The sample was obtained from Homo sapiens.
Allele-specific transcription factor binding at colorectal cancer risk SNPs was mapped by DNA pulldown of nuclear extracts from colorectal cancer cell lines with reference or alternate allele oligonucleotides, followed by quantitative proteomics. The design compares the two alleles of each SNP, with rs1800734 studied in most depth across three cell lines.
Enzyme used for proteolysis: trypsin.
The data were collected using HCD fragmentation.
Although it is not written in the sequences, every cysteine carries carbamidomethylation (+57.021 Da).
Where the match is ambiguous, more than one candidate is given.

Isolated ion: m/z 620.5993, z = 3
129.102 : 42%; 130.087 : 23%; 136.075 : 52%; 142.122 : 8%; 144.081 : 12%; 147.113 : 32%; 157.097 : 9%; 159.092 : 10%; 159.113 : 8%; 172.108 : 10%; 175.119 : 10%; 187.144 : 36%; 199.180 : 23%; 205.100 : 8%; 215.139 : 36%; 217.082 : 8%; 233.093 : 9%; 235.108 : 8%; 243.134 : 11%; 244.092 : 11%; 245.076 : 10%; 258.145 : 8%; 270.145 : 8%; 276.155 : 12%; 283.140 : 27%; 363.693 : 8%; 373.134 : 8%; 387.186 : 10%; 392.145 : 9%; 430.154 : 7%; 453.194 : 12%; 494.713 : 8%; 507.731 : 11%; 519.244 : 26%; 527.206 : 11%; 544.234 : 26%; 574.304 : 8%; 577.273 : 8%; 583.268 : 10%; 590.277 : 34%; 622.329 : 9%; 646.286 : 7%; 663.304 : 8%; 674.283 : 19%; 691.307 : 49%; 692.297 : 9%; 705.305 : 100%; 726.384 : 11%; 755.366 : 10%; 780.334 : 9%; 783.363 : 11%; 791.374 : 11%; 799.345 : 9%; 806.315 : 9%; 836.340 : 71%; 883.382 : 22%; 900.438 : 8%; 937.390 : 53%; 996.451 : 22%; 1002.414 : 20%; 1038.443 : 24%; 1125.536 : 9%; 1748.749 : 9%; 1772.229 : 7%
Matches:
1) [Carbamyl]-KQEDFMTTMDANEEK (99%)
PTMs: carbamylation on the N-terminus
Calculated mass: 1858.7713 Da
Mass error: +2.5 ppm
Intensity explained: 58%
Observed mass: 1858.776 Da
Fragment ions: [(705.305, "y6"), (836.340, "y7"), (937.390, "y8"), (691.307, "b5"), (129.102, "y1-H2O"), (590.277, "y5"), (147.113, "y1"), (283.140, "b2-NH3"), (544.234, "b4"), (519.244, "y4"), (1038.443, "y9"), (130.087, "y1-NH3"), (674.283, "b5-NH3"), (453.194, "b7-H2O^2"), (276.155, "y2"), (244.092, "int NE"), (527.206, "b4-NH3"), (245.076, "int ED"), (387.186, "y3-H2O"), (172.108, "b1"), (392.145, "int EDF"), (233.093, "int MT"), (373.134, "int QED"), (258.145, "y2-H2O"), (217.082, "int ED-CO"), (205.100, "int MT-CO"), (430.154, "int DANE")]